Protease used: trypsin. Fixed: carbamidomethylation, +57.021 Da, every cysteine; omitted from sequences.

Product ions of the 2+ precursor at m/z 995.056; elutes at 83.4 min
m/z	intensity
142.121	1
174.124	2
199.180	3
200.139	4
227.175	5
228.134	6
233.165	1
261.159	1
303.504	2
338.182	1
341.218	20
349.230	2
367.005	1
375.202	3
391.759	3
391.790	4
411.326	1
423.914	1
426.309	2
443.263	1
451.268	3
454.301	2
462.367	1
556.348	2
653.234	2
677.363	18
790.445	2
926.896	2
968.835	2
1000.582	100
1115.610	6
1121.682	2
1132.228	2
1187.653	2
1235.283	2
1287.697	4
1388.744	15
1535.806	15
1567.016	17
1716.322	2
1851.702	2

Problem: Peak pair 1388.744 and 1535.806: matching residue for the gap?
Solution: A difference of 147.062 is observed; it matches phenylalanine (F), residue mass 147.068.

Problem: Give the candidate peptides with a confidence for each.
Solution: LLNLFTTADPILPELYR (almost certain)

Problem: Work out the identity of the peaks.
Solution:
m/z 199.18: a2
m/z 200.14: internal-LN-CO
m/z 227.18: b2
m/z 228.13: internal-LN
m/z 233.17: internal-LF-CO
m/z 261.16: internal-LF
m/z 338.18: y2
m/z 341.22: b3
m/z 375.20: internal-NLF
m/z 426.31: a4
m/z 451.27: y3
m/z 454.30: b4
m/z 677.36: y5
m/z 790.45: y6
m/z 1000.58: y8
m/z 1115.61: y9
m/z 1287.70: y11
m/z 1388.74: y12
m/z 1535.81: y13

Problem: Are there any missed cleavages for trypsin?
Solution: Missed sites: 0.

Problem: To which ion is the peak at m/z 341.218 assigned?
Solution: The ion b3 gives the peak at m/z 341.218; it corresponds to the first 3 residues (LLN), charge 1+.

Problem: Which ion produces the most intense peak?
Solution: Ion y8 is the peak at m/z 1000.582: the last 8 residues (PILPELYR), charge 1+.

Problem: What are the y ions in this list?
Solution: y2, y3, y5, y6, y8, y9, y11, y12 and y13.